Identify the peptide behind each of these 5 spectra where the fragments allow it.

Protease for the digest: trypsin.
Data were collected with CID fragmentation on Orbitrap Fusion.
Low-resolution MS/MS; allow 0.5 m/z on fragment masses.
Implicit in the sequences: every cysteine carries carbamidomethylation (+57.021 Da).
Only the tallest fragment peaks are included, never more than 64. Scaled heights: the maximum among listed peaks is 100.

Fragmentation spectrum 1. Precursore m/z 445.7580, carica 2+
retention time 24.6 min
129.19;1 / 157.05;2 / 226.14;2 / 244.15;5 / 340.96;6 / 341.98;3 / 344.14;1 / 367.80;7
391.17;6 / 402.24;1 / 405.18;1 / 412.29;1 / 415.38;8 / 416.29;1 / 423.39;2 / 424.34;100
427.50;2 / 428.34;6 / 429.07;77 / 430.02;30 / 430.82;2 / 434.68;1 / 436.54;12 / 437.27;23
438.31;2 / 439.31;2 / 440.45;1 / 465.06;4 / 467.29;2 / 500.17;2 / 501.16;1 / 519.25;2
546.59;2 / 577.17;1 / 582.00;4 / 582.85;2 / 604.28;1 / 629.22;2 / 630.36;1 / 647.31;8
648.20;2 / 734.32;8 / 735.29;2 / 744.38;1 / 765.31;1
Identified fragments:
ion	m/z
y2	244.15
y3	391.17
precursor-H2O^2+	436.54
Possible identities:
#1 DGAKKFPK 90%

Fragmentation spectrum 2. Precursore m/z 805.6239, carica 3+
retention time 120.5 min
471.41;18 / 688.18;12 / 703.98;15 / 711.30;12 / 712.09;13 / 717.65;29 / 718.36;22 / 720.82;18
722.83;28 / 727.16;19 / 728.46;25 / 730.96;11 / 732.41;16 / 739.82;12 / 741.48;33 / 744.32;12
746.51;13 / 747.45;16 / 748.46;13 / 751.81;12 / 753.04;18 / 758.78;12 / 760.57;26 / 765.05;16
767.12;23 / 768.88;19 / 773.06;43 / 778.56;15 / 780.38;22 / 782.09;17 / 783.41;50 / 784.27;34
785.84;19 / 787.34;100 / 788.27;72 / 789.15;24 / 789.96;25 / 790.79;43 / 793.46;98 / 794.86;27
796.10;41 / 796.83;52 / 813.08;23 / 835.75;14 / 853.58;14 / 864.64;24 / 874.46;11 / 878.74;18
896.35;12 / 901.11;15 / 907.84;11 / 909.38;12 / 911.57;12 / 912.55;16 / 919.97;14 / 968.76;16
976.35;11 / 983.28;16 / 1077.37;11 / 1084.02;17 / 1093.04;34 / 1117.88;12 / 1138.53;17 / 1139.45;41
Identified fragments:
ion	m/z
y13^2+	744.32
b13^2+	796.10
b18^2+	1077.37
Possible identities:
#1 MYHHEDDTNSDMNSDDDMSR 90%

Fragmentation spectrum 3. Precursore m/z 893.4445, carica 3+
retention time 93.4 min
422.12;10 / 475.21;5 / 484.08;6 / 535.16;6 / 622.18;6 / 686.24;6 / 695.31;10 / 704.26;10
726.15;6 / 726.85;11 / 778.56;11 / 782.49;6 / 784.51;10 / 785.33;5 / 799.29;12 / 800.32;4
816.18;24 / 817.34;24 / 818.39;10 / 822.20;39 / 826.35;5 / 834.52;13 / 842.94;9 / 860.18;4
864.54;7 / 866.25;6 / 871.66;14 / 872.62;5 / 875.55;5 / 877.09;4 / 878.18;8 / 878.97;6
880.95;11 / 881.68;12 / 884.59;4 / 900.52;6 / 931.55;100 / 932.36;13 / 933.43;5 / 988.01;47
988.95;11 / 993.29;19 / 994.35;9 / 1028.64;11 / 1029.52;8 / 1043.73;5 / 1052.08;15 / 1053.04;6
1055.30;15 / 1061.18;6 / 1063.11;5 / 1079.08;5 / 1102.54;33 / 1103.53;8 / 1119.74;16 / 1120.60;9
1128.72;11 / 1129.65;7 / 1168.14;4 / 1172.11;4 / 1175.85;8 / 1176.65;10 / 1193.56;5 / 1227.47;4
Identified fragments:
ion	m/z
y3	422.12
y4	535.16
y11	1193.56
y13^2+	695.31
y17^2+	900.52
b10	1176.65
b15-H2O^2+	834.52
y9 or b18^2+	993.29
Possible identities:
#1 (ac)-DFLMTQTPLSLPVSLGDQASISCR 90%

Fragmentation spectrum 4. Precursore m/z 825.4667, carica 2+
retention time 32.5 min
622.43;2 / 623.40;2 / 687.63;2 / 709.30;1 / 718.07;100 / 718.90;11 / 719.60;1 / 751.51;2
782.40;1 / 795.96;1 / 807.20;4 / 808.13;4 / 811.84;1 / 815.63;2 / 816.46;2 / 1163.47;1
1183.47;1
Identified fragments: no assignments
Possible identities:
#1 NKIIIAETWLSSFK 60%

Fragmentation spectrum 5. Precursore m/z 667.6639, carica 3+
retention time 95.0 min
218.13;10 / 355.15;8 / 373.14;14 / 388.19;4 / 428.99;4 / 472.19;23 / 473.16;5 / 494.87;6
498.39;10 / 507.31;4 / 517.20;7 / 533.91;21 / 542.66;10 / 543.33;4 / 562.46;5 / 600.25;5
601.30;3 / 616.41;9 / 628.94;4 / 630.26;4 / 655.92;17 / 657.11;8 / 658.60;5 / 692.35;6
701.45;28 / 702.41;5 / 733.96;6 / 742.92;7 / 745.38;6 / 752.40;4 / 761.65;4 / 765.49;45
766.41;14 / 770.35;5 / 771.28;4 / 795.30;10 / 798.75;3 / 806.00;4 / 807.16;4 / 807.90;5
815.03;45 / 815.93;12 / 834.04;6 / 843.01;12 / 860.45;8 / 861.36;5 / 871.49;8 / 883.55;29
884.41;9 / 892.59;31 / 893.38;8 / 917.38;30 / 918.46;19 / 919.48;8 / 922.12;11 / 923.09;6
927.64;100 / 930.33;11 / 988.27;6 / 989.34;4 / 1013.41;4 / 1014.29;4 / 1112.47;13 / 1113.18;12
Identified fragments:
ion	m/z
y3	373.14
y6	658.60
y7	745.38
y8	860.45
y9^2+	494.87
b9	1013.41
b9^2+	507.31
b11^2+	628.94
b15^2+	815.03
b17^2+	927.64
y3-H2O	355.15
b9-H2O^2+	498.39
a4 or b8^2+	472.19
y8 iso1	861.36
Possible identities:
#1 QIEEQAENAQDSGVEILK 90%